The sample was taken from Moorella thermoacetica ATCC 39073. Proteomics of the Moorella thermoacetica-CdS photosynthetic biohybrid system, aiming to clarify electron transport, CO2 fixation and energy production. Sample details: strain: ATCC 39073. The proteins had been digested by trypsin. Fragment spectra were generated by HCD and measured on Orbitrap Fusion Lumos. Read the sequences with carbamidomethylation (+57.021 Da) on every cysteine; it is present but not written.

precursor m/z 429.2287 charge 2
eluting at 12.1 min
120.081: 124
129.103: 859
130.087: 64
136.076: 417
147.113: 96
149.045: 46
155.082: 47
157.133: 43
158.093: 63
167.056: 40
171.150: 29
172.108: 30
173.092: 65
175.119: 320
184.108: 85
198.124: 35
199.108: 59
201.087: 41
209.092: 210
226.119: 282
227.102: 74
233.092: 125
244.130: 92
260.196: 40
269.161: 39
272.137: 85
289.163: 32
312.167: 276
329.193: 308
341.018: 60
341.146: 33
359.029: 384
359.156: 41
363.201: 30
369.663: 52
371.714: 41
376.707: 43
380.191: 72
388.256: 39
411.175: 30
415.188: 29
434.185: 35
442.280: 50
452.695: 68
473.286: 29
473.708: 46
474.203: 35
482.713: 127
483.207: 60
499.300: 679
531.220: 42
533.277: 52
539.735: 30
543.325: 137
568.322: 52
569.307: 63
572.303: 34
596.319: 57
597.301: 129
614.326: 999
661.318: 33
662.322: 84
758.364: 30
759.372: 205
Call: DKDGIPGR
Estimated probability: 99%
Formula: C35H60N12O13; Monoisotopic mass: 856.4403 Da; Intensity explained: 44%; From protein: Large ribosomal subunit protein uL2 (rplB, Q2RFQ0); Organism: Moorella thermoacetica; Observed mass: 856.443 Da; Residues whose order the peaks leave open: P6-G7
Peak labels:
y1	175.119
y3	329.193
y4	442.280
y5	499.300
y6	614.326
y7^2	371.714
b2	244.130
b3	359.156
y1-NH3	158.093
y3-NH3	312.167
y6-H2O	596.319
y6-NH3	597.301
y7-NH3^2	363.201
b2-H2O	226.119
b2-NH3	227.102
b3-H2O	341.146
internal-PG	155.082